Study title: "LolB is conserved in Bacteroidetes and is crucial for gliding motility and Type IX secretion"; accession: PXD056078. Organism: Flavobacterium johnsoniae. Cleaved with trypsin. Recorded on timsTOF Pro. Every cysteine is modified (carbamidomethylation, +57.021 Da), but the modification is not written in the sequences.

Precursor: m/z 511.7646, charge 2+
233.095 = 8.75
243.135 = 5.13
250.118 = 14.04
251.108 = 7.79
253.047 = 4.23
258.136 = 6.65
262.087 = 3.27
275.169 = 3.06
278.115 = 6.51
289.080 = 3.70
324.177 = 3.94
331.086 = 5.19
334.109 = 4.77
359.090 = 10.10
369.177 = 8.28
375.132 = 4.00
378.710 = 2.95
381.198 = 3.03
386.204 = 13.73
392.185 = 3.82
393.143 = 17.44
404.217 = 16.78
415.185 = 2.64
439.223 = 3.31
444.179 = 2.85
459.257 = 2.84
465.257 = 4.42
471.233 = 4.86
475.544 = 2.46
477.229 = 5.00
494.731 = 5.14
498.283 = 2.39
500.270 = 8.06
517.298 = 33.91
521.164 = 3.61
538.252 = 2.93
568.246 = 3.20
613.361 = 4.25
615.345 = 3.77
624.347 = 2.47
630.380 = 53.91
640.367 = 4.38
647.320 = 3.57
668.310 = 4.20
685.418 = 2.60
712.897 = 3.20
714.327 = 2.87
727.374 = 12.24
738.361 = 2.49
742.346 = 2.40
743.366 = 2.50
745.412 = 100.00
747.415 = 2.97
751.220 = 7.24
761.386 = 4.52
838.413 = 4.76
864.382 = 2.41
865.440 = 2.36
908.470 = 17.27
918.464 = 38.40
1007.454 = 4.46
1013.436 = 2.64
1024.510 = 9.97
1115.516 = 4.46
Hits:
1. NYDILEQK (prob. 0.99)
Modified residues: none | Mass error: +6.5 ppm | Cleavages seen: 6 of 7 | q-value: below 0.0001
Annotation: 275.169 y(2) +QK, 404.217 y(3) +E, 517.298 y(4) +L, 630.380 y(5) +I, 745.412 y(6) +D, 908.470 y(7) +Y, 278.115 b(2) +NY, 393.143 b(3) +D, 386.204 y(3)-H2O, 500.270 y(4)-NH3, 613.361 y(5)-NH3, 375.132 b(3)-H2O, 250.118 a(2), 243.135 internal LE, 392.185 internal YDI